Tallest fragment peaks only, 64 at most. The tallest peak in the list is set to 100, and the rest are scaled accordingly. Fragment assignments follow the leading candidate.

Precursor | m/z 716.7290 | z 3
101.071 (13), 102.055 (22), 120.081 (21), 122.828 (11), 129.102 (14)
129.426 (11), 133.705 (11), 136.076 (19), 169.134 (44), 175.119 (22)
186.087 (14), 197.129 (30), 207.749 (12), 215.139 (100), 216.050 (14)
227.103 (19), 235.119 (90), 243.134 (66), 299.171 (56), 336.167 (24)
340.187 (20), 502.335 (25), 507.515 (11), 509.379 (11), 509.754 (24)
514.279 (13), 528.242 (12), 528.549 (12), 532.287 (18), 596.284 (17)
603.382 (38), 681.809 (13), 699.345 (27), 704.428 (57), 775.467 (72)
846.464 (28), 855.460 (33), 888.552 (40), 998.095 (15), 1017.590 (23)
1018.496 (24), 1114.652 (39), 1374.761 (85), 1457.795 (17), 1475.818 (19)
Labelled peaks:
102.055  imm E
136.076  imm Y
169.134  internal PV-CO
175.119  y1
197.129  internal PV
215.139  a2
227.103  internal EP
235.119  internal PH
243.134  b2
336.167  internal PHT
340.187  b3
502.335  y4
532.287  internal PVPHT
596.284  internal PHTPY
603.382  y5
704.428  y6
775.467  y7
846.464  y15-H2O++
855.460  y15++
888.552  y8
1017.590  y9
1114.652  y10
1374.761  y12
1457.795  y13-H2O
1475.818  y13
Sequence: LEPVPHTPYPELATTTLLR 99%
Modifications: none | Elemental formula: C99H158N24O29 | Precursor mass error: +1.2 ppm | Bonds covered: 13 of 18 | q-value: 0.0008 | From protein: Conserved protein (Rv0530, O06396) | Position in protein: 85-103 | Residues whose order the peaks leave open: L1-E2, P5-H6, P8-Y9, T16-L18

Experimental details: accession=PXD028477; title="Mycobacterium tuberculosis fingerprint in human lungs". Organisms in this study: Homo sapiens and Mycobacterium tuberculosis H37Rv. Proof-of-concept study testing whether pulmonary tuberculosis can be diagnosed from exhaled breath condensate (EBC) by detecting Mycobacterium tuberculosis lipids, lipoarabinomannan and proteins. Label-free proteomics compared individual EBCs from smear-positive adult TB patients and culture- or smear-positive children with healthy adults, healthy children and adults with bacterial pneumonia, and followed some children during anti-TB treatment. Conditions of this sample: material: exhaled breath condensate; extract: total protein, trypsin digest. Digestion of the proteins employed trypsin. Measurements were performed with Q Exactive HF-X as the instrument.